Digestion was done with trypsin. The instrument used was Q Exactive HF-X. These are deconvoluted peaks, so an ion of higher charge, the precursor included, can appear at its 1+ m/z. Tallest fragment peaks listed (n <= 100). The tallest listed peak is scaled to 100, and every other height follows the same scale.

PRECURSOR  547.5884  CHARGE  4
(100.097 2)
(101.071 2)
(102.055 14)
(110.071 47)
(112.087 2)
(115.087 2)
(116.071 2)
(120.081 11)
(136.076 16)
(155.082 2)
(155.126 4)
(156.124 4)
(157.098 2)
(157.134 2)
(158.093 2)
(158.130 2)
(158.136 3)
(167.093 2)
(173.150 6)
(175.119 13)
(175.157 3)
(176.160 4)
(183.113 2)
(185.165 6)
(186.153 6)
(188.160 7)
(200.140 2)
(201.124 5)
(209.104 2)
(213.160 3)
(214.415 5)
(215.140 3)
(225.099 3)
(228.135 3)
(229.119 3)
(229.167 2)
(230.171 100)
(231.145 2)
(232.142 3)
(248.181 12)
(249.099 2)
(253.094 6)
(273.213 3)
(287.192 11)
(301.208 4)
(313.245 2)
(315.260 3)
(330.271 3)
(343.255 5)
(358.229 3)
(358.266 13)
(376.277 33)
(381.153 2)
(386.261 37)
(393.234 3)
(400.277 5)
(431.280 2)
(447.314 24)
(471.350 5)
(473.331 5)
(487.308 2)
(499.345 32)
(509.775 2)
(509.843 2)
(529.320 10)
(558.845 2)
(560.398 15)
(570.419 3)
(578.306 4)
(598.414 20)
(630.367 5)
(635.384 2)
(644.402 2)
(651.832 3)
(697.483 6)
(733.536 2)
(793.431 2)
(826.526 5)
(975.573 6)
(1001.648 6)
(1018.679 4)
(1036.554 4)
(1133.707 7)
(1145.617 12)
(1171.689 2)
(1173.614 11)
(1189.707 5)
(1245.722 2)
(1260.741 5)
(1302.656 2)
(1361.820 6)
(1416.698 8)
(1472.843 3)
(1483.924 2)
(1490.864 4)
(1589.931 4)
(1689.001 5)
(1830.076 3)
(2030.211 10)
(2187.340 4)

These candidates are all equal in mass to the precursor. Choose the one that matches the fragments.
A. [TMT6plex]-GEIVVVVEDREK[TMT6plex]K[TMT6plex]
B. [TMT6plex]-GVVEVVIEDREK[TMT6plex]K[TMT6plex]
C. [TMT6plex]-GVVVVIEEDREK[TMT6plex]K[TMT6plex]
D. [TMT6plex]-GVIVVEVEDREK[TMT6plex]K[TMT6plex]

D, [TMT6plex]-GVIVVEVEDREK[TMT6plex]K[TMT6plex].

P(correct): 0.99
Ion assignments:
imm E	102.055
imm R-NH3	112.087
intact tag	230.171
b1	287.192
a2	358.266
y1	376.277
b2	386.261
a3	471.350
b3	499.345
y4++	509.843
y5-NH3++	558.845
a4	570.419
b4	598.414
b5	697.483
y2	733.536
b6	826.526
y4-NH3	1001.648
y4	1018.679
y5	1133.707
y6-NH3	1245.722
y7	1361.820
y8-H2O	1472.843
y8	1490.864
y9	1589.931
y10	1689.001
precursor	2187.340